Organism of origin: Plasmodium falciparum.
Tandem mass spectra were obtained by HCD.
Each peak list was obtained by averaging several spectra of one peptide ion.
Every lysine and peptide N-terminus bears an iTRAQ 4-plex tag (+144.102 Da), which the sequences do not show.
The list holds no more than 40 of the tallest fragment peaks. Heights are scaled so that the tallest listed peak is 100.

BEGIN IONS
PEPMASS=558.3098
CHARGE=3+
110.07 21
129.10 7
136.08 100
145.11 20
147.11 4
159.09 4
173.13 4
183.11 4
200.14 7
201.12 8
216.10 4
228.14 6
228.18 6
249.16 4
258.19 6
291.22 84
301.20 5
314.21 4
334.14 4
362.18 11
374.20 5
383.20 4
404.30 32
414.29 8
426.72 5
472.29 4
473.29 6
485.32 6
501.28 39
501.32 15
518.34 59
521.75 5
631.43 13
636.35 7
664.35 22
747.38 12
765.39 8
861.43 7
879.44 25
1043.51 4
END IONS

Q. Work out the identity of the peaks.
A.
- 291.22: y(1) +K
- 404.30: y(2) +L
- 518.34: y(3) +N
- 631.43: y(4) +I
- 258.19: b(1) +L
- 501.28: b(3) +NE
- 664.35: b(4) +Y
- 765.39: b(5) +T
- 879.44: b(6) +N
- 501.32: y(3)-NH3
- 747.38: b(5)-H2O
- 861.43: b(6)-H2O
- 473.29: a(3)
- 636.35: a(4)
- 200.14: internal-IN-CO
- 216.10: internal-TN
- 228.14: internal-IN
- 136.08: immonium Y
- 145.11: intact tag

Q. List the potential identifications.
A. LNEYTNYINLK (confidence 99%)

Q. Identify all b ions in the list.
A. b1, b3, b4, b5 and b6.